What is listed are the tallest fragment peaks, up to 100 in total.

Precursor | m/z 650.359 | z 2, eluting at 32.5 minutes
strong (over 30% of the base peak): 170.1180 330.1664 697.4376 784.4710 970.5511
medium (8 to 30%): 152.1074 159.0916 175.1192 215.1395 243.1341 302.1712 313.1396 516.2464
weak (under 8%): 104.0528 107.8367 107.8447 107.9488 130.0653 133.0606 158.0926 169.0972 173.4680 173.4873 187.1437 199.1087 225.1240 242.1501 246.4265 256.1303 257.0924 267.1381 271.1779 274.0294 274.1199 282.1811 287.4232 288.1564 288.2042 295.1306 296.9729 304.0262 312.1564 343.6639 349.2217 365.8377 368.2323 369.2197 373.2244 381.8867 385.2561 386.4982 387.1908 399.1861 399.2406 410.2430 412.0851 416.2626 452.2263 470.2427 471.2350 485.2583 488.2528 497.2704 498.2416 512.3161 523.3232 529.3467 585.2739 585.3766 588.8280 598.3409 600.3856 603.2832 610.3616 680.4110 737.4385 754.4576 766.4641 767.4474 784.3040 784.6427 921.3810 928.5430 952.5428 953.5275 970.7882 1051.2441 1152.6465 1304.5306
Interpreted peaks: 175.1192 (y1), 288.2042 (y2), 416.2626 (y3), 529.3467 (y4), 600.3856 (y5), 697.4376 (y6), 349.2217 (y6^2), 784.4710 (y7), 970.5511 (y8), 330.1664 (b2), 516.2464 (b3), 603.2832 (b4), 158.0926 (y1-NH3), 271.1779 (y2-NH3), 399.2406 (y3-NH3), 512.3161 (y4-NH3), 680.4110 (y6-NH3), 766.4641 (y7-H2O), 767.4474 (y7-NH3), 952.5428 (y8-H2O), 953.5275 (y8-NH3), 312.1564 (b2-H2O), 313.1396 (b2-NH3), 498.2416 (b3-H2O), 585.2739 (b4-H2O), 302.1712 (a2), 488.2528 (a3), 169.0972 (int PA), 242.1501 (int LQ), 256.1303 (int SPA), 274.1199 (int WS), 282.1811 (int PAL), 410.2430 (int PALQ), 523.3232 (int PALQI), 159.0916 (immonium W)
Peptide: DK[hydroxyisobutyryl]WSPALQIR, 90%
PTMs: hydroxyisobutyrylation on K2; Formula: C59H94N16O17; Bonds covered: 8 of 9; Protein match: Ubiquitin-conjugating enzyme E2 N (Ube2n, P61089); Organism: Mus musculus; Neutral mass: 1298.703 Da; Residues the ladder does not order: D1-K2

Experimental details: The sample material stems from Mus musculus. Proteins were digested with trypsin. Instrument used: Q Exactive Plus. Fragmentation used: HCD.